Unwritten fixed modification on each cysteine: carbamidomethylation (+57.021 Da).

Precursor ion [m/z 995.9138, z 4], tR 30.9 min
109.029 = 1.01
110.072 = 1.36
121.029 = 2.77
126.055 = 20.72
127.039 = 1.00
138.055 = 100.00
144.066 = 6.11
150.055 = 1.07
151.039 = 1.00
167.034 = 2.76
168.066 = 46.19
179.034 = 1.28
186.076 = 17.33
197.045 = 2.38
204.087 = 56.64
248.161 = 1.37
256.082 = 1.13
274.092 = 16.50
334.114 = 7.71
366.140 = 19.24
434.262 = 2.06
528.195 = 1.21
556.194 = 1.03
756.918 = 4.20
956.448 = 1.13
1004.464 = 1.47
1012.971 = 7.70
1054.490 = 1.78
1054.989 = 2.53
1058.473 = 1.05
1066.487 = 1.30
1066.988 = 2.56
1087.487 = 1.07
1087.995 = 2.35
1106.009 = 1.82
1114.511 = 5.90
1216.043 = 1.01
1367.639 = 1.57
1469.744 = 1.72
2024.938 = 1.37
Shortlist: unassigned
Measured neutral mass: 3979.626 Da

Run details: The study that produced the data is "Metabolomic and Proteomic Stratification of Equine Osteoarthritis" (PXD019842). This sample is of Equus caballus origin. Conditions of this sample: material: synovial fluid; extract: native (no depletion). Digestion of the proteins employed trypsin. Spectra from Q Exactive.